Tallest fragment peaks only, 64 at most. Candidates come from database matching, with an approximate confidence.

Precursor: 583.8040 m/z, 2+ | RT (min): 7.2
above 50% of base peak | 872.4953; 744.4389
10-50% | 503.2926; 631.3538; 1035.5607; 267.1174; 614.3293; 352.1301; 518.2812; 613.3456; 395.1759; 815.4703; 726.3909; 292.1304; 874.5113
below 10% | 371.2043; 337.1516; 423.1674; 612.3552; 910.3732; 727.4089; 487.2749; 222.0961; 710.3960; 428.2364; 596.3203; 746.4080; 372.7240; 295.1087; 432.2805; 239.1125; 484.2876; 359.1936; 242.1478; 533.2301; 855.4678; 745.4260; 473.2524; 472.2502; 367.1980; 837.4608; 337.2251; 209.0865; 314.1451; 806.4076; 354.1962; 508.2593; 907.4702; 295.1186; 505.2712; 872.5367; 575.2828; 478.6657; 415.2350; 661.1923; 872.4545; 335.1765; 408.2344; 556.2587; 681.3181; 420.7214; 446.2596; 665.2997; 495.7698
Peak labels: 503.2926 (y4+), 631.3538 (y5+), 744.4389 (y6+), 372.7240 (y6++), 815.4703 (y7+), 408.2344 (y7++), 872.4953 (y8+), 1035.5607 (y9+), 518.2812 (y9++), 295.1087 (b2+), 352.1301 (b3+), 423.1674 (b4+), 614.3293 (y5-NH3+), 727.4089 (y6-NH3+), 855.4678 (y8-NH3+), 428.2364 (y8-NH3++), 267.1174 (a2+), 395.1759 (a4+), 575.2828 (parent-NH3++), 242.1478 (internal-LQ), 292.1304 (internal-YGA), 371.2043 (internal-QGK(+57.02)), 484.2876 (internal-LQGK(+57.02))
Candidate sequences:
#1 MYGALQGK(+57.02)NK	0.65
#2 MYGALQGKNK(+57.02)	0.05
Measured neutral mass: 1165.593 Da

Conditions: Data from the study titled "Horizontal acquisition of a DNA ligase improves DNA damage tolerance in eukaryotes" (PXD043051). Organism: Adineta vaga. Recorded for this sample: material: whole animal soluble protein extract. The digest was prepared with trypsin. Acquisition instrument: timsTOF Pro.